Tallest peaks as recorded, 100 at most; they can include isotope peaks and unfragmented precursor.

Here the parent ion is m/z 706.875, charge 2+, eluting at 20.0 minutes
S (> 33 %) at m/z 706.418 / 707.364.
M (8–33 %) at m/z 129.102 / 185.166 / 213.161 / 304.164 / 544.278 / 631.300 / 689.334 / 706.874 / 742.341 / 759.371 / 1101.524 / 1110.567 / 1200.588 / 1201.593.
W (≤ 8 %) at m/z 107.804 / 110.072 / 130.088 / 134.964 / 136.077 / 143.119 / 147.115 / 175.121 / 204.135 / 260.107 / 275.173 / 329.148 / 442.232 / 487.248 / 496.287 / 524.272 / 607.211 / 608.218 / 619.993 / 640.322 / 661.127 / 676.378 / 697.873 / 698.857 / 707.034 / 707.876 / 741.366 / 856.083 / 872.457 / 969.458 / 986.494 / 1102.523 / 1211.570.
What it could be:
* LVVDNLQSGPDAGK [99%]
Calculated mass: 1411.7307 Da
Bonds covered: 11 of 13
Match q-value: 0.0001
Observed mass: 1411.735 Da
Order taken from the database: L1-V2, P10-D11
Explained peaks:
ion	m/z
y(1)-H2O	129.102
y(1)-NH3	130.088
y(1)	147.115
a(2)	185.166
y(2)	204.135
b(2)	213.161
y(3)	275.173
internal-VDN	329.148
internal-VDNL	442.232
y(5)	487.248
b(5)-NH3	524.272
y(6)	544.278
y(7)	631.300
parent-H2O^2	697.873
parent^2	706.874
y(8)-H2O	741.366
y(8)-NH3	742.341
y(8)	759.371
y(9)	872.457
y(10)-NH3	969.458
y(10)	986.494
y(11)	1101.524
y(11) M+1	1102.523
y(12)	1200.588
y(12) M+1	1201.593

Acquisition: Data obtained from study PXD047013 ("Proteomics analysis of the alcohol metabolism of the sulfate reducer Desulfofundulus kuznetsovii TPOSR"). The sample was taken from Desulfofundulus sp. TPOSR. Recorded for this sample: strain: TPOSR (DSM 110707); genome: GCF_011393055.1; material: cells; treatment: lactate (20 mM) as electron donor; time: mid-exponential phase. The enzyme used for digestion was trypsin. Run on Orbitrap Exploris 480, fragmented with HCD.